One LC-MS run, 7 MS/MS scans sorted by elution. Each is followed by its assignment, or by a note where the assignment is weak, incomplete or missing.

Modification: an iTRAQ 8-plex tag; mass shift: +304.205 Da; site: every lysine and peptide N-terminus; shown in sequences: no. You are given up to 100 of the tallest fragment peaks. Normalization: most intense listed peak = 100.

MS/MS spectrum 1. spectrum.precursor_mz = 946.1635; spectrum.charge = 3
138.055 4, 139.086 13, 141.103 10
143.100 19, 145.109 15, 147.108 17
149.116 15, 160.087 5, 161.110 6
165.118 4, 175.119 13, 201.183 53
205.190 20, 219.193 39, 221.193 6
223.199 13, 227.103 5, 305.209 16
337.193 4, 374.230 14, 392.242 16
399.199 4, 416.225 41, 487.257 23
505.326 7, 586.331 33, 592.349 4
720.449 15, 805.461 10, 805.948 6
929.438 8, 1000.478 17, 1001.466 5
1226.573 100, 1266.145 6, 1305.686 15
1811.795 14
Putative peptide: SLSKPSQASDPEANNDVAPGSR with an M+1 precursor
Estimated confidence: 99%
Matched intensity: 51%
Assignments: 175.119 y1 | 160.087 y3++ | 416.225 y4 | 487.257 y5 | 586.331 y6 | 929.438 y9 | 1000.478 y10 | 1226.573 y12 | 1811.795 y18 | 392.242 b1 | 505.326 b2 | 805.461 b10++ | 399.199 y4-NH3 | 227.103 internal PE | 305.209 whole tag

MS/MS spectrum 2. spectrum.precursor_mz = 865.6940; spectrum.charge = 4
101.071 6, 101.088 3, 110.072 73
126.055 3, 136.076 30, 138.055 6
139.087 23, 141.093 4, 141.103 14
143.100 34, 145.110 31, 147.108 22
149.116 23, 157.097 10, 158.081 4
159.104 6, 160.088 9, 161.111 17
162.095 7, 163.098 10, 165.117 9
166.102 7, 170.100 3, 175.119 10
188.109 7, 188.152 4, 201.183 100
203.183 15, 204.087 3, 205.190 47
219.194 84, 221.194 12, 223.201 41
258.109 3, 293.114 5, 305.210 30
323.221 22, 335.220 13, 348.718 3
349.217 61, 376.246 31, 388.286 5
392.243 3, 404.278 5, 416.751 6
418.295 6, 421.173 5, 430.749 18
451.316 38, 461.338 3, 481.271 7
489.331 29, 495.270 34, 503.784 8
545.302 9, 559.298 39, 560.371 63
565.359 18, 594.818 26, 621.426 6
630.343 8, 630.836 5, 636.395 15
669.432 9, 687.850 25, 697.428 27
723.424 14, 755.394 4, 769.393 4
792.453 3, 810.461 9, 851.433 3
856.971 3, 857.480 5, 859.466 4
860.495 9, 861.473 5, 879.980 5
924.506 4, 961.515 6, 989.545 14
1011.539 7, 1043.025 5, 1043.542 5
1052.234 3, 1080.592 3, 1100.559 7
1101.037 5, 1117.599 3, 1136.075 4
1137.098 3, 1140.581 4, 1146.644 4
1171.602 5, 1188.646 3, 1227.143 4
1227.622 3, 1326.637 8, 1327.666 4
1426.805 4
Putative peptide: AIAHYEQAADYYKGEESNSSANK with an M+1 precursor
Estimated confidence: 99%
Matched intensity: 49%
Assignments: 451.316 y1 | 565.359 y2 | 636.395 y3 | 723.424 y4 | 810.461 y5 | 924.506 y6 | 1011.539 y7 | 1140.581 y8 | 1326.637 y10 | 879.980 y11++ | 961.515 y12++ | 1043.025 y13++ | 1100.559 y14++ | 1136.075 y15++ | 1171.602 y16++ | 376.246 b1 | 489.331 b2 | 560.371 b3 | 697.428 b4 | 349.217 b4++ | 860.495 b5 | 430.749 b5++ | 989.545 b6 | 495.270 b6++ | 1117.599 b7 | 559.298 b7++ | 1188.646 b8 | 594.818 b8++ | 630.343 b9++ | 687.850 b10++ | 769.393 b11++ | 792.453 y5-H2O | 461.338 a2 | 669.432 a4 | 258.109 internal EQ | 293.114 internal YE | 421.173 internal YEQ | 101.071 Imm-Q | 110.072 Imm-H | 136.076 Imm-Y | 305.210 whole tag

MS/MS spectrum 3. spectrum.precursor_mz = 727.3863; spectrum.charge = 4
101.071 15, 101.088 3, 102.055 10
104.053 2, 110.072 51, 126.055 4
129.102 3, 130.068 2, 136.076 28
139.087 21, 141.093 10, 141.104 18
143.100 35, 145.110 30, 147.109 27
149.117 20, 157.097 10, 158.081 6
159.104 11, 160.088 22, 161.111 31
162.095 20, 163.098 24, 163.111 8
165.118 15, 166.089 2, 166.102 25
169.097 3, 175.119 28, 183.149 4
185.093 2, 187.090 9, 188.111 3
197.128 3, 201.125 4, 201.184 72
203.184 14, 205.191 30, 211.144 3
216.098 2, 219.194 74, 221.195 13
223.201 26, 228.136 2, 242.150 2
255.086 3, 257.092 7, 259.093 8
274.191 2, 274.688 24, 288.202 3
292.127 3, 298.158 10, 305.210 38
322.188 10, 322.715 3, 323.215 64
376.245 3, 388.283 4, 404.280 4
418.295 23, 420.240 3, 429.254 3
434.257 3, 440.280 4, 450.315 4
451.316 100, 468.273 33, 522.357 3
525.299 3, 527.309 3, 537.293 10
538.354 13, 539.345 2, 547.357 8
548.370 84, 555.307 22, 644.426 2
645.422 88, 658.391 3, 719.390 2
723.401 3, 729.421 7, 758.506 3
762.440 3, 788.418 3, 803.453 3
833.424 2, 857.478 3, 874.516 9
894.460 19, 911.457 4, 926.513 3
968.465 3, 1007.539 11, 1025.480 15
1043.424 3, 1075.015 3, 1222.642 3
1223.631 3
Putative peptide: YSPAGNITN(deam)QGHFENNVLPPK
Estimated confidence: 30%
Lower-ranked matches: YSPAGNITNQGHFEN(deam)NVLPPK - 30%; YSPAGNITNQGHFENN(deam)VLPPK - 20%; YSPAGNITNQ(deam)GHFENNVLPPK - 15%
Assignments, taking the likeliest candidate: 451.316 y1 | 548.370 y2 | 274.688 y2++ | 645.422 y3 | 323.215 y3++ | 758.506 y4 | 468.273 b1 | 555.307 b2 | 723.401 b4 | 894.460 b6 | 1007.539 b7 | 1223.631 b9 | 968.465 b15++ | 1025.480 b16++ | 1075.015 b17++ | 537.293 b2-H2O | 440.280 a1 | 527.309 a2 | 101.071 Imm-Q | 102.055 Imm-E | 110.072 Imm-H | 136.076 Imm-Y | 305.210 whole tag

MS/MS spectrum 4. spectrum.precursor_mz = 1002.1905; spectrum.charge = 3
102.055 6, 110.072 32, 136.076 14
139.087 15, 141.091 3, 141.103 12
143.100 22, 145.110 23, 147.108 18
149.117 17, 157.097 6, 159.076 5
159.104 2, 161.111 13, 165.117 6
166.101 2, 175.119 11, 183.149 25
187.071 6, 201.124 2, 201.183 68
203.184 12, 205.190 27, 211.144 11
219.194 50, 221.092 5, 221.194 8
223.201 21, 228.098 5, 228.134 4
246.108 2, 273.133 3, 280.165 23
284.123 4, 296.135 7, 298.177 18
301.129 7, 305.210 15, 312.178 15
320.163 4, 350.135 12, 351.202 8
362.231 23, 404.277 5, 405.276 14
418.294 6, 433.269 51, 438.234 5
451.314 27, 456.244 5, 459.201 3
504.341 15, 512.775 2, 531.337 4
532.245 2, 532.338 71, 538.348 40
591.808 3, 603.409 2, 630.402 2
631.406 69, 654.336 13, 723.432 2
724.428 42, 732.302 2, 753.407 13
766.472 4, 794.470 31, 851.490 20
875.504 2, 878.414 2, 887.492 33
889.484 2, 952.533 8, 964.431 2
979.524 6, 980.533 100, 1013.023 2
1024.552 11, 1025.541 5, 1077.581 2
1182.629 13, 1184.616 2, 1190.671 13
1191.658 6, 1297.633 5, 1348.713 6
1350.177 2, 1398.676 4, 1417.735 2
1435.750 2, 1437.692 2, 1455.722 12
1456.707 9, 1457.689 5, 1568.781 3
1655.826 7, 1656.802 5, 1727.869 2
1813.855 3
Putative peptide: GAVVYGEPISASLGTDGTHYWSK with an M+1 precursor
Estimated confidence: 99%
Matched intensity: 63%
Protein match: Dihydropyrimidinase-related protein 2 (A0A3Q1EW07)
Protein positions: 272-294
Assignments: 451.314 y1 | 538.348 y2 | 724.428 y3 | 887.492 y4 | 1024.552 y5 | 512.775 y5++ | 1182.629 y7 | 591.808 y7++ | 1297.633 y8 | 1398.676 y9 | 1455.722 y10 | 1568.781 y11 | 1655.826 y12 | 362.231 b1 | 433.269 b2 | 532.338 b3 | 631.406 b4 | 794.470 b5 | 851.490 b6 | 980.533 b7 | 1077.581 b8 | 1190.671 b9 | 1435.750 b12 | 1437.692 y10-H2O | 1417.735 b12-H2O | 405.276 a2 | 504.341 a3 | 603.409 a4 | 766.472 a5 | 952.533 a7 | 159.076 internal SA | 183.149 internal PI-CO | 187.071 internal GE | 201.124 internal IS | 211.144 internal PI | 221.092 internal YG | 228.098 internal SAS-H2O | 246.108 internal SAS | 273.133 internal HY-CO | 280.165 internal PIS-H2O | 284.123 internal GEP | 296.135 internal GTH | 298.177 internal PIS | 301.129 internal HY | 350.135 internal YGE | 456.244 internal PISAS | 102.055 Imm-E | 110.072 Imm-H | 136.076 Imm-Y | 305.210 whole tag

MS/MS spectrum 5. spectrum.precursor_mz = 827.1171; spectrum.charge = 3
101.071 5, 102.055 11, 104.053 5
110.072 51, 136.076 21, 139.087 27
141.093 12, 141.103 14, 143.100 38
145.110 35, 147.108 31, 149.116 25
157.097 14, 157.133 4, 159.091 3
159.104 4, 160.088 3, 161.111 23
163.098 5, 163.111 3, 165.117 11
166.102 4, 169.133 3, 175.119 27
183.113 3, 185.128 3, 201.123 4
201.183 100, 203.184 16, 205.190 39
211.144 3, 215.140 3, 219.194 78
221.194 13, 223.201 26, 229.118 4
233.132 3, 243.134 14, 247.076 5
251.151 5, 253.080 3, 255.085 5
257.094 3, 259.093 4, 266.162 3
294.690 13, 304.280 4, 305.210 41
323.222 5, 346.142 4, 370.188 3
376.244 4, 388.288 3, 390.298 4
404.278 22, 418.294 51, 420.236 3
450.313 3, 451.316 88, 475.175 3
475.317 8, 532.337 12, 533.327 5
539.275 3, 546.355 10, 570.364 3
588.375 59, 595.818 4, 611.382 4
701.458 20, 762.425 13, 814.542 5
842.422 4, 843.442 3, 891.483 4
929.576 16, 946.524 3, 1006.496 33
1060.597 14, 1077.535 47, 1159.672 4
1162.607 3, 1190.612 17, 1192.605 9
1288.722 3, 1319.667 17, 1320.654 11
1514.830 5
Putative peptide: INTEEDAIEVMDLLHK with an M+1 precursor
Estimated confidence: 99%
Matched intensity: 41%
Protein match: Pyridoxal kinase (A0A3Q1ELX2)
Protein positions: 156-171
Assignments: 451.316 y1 | 588.375 y2 | 294.690 y2++ | 701.458 y3 | 814.542 y4 | 929.576 y5 | 1060.597 y6 | 1159.672 y7 | 1288.722 y8 | 418.294 b1 | 532.337 b2 | 762.425 b4 | 891.483 b5 | 1006.496 b6 | 1077.535 b7 | 1190.612 b8 | 1319.667 b9 | 570.364 y2-H2O | 390.298 a1 | 346.142 internal VMD | 102.055 Imm-E | 104.053 Imm-M | 110.072 Imm-H | 305.210 whole tag

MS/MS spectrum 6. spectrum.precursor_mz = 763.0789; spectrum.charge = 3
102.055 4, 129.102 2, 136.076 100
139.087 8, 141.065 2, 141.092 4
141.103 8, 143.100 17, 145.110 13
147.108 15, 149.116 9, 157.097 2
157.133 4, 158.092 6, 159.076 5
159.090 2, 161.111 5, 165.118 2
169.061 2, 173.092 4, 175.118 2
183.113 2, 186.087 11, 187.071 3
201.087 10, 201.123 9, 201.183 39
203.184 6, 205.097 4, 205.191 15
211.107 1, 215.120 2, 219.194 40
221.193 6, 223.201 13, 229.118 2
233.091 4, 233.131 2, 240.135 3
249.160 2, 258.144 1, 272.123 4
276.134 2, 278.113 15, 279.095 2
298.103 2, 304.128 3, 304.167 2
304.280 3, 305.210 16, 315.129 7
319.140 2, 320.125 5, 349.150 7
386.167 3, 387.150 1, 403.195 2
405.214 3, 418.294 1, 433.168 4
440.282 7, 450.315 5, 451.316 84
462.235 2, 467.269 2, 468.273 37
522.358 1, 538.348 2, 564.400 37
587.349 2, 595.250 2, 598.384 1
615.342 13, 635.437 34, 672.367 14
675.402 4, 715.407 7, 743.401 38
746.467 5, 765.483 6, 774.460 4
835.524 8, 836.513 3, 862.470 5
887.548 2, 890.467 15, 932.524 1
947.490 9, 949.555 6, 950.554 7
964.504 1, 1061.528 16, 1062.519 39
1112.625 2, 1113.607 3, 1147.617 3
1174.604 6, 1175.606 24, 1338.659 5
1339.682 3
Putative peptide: YFGAFGN(deam)LYNAEAIK
Estimated confidence: 98%
Matched intensity: 64%
Assignments: 451.316 y1 | 564.400 y2 | 635.437 y3 | 835.524 y5 | 949.555 y6 | 1112.625 y7 | 468.273 b1 | 615.342 b2 | 672.367 b3 | 743.401 b4 | 890.467 b5 | 947.490 b6 | 1062.519 b7 | 1175.606 b8 | 1338.659 b9 | 746.467 y4-H2O | 932.524 y6-NH3 | 440.282 a1 | 587.349 a2 | 715.407 a4 | 862.470 a5 | 158.092 internal NA-CO | 173.092 internal AE-CO | 186.087 internal NA | 201.087 internal AE | 201.123 internal N(deam)L-CO | 205.097 internal FG | 229.118 internal N(deam)L | 272.123 internal AEA | 276.134 internal FGA | 278.113 internal YN | 315.129 internal NAE | 320.125 internal FGN(deam) | 349.150 internal YNA | 386.167 internal NAEA | 462.235 internal LYNA | 102.055 Imm-E | 136.076 Imm-Y | 305.210 whole tag

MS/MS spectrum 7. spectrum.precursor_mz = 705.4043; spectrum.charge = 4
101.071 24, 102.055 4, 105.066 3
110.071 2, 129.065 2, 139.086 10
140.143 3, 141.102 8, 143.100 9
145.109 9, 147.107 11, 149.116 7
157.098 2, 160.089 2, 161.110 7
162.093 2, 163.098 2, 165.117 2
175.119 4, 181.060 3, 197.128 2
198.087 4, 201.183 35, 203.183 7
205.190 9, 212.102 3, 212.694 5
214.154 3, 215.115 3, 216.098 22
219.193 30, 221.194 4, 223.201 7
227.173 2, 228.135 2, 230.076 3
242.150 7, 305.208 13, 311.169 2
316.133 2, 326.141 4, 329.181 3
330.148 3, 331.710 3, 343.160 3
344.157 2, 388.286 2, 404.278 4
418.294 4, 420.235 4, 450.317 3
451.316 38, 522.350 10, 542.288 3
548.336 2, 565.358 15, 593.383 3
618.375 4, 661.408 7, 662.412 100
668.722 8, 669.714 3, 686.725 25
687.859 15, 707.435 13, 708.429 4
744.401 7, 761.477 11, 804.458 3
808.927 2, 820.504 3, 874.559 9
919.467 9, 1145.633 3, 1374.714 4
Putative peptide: DRLDDILNDLQSQILVPNK with an M+1 precursor
Estimated confidence: 95%
Matched intensity: 44%
Protein match: Transketolase (A0A3Q1FBG6)
Protein positions: 268-286
Assignments: 451.316 y1 | 565.358 y2 | 662.412 y3 | 331.710 y3++ | 761.477 y4 | 874.559 y5 | 420.235 b1 | 804.458 b4 | 919.467 b5 | 1145.633 b7 | 1374.714 b9 | 687.859 b9++ | 744.401 b10++ | 548.336 a2 | 311.169 internal VPN | 329.181 internal LQS | 343.160 internal LND | 344.157 internal QSQ | 101.071 Imm-Q | 305.208 whole tag

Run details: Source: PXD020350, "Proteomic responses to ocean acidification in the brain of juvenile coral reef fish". Organism(s): Acanthochromis polyacanthus. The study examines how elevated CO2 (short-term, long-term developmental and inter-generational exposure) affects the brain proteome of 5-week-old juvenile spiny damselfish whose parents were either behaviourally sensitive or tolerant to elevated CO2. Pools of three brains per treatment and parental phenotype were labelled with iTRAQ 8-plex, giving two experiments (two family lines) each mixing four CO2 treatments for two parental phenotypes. Whole brain proteins from AllPrep flow-through, acetone precipitated, urea lysis, trypsin digestion, Sep-Pak desalting, iTRAQ 8-plex labelling of pooled samples, SCX fractionation into 15 fractions, nanoLC-MS/MS on Q Exactive HF, positive mode, top-10 HCD, three technical replicates. Sample conditions: material: whole brain; time: juvenile, 5 weeks old; extract: protein, tryptic peptides, SCX fractionated; mixed channels: control and elevated CO2 (short-term, long-term, inter-generational) for sensitive and tolerant parental phenotypes. Proteolysis: trypsin. The peptides were measured on Q Exactive HF.